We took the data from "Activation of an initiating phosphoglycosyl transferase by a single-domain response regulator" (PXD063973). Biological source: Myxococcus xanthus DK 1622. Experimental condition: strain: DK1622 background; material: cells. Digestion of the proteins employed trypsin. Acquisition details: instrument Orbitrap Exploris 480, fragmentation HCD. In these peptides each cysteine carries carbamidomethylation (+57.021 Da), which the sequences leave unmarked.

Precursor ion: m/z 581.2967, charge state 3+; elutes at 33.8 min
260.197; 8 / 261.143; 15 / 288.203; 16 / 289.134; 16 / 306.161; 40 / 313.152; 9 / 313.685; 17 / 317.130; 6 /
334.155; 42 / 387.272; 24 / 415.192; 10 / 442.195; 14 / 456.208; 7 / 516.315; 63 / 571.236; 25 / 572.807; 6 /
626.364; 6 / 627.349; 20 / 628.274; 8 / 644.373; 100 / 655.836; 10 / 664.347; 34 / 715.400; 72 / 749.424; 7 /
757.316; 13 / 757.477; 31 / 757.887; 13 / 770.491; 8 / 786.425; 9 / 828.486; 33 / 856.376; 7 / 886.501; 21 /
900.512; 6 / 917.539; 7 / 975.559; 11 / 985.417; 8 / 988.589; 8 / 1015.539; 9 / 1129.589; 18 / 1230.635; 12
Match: DIWPTNEEIQEVIR [0.99]
Modified residues: none | Elemental formula: C77H120N20O26 | Monoisotopic mass: 1740.8683 Da | Precursor error: +0.0 ppm | Bonds covered: 9 of 13 | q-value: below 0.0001 | Protein match: Aconitate hydratase (acnA, Q1DCK3) | Organism: Myxococcus xanthus | Precursor neutral mass: 1740.868 Da | Stretches of unproven order: D1-W3, E8-I9, I13-R14
Assignments:
| m/z | ion |
|---|---|
| 288.203 | y2 |
| 313.152 | int(PTN) |
| 313.685 | y5-H2O++ |
| 387.272 | y3 |
| 442.195 | int(PTNE) |
| 516.315 | y4 |
| 571.236 | int(PTNEE) |
| 626.364 | y5-H2O |
| 627.349 | y5-NH3 |
| 644.373 | y5 |
| 655.836 | y11-NH3++ |
| 664.347 | y11++ |
| 886.501 | y7 |
| 1015.539 | y8 |
| 1129.589 | y9 |
| 1230.635 | y10 |